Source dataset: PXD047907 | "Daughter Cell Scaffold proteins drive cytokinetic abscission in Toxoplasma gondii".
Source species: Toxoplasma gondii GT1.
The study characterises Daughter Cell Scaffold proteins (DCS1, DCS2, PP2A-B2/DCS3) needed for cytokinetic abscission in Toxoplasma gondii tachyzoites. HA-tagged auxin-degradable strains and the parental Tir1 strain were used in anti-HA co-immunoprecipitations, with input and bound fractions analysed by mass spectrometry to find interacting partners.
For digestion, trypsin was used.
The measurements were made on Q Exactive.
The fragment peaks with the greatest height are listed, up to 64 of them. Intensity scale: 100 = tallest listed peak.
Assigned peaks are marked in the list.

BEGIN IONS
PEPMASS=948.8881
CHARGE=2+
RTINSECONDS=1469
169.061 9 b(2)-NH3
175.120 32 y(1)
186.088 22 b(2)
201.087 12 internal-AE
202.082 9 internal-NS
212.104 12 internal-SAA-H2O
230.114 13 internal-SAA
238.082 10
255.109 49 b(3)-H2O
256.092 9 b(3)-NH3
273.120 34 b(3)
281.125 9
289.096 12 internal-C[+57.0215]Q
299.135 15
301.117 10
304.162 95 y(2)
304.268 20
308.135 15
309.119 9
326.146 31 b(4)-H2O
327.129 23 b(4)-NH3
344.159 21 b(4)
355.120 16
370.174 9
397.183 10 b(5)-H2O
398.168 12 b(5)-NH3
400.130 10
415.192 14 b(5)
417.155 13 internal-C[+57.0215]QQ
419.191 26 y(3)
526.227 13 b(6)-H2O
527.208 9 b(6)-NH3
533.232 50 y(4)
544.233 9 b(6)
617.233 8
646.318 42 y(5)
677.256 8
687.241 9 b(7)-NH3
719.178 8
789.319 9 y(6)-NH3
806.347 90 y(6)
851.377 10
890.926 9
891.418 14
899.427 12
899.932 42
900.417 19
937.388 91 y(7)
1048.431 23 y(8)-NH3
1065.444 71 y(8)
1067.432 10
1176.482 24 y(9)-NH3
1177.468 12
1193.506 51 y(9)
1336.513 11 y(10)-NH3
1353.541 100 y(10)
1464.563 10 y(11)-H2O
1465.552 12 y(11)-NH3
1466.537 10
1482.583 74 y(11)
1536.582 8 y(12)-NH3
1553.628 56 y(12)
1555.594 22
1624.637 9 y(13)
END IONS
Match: ANSAAEC[+57.0215]QQMC[+57.0215]LNDER
Confidence: 99%
Modified residues: carbamidomethylation on C7 and carbamidomethylation on C11; Calculated monoisotopic mass: 1895.7560 Da; Bond coverage: 14 of 15; Precursor neutral mass: 1895.762 Da; Order taken from the database: A1-N2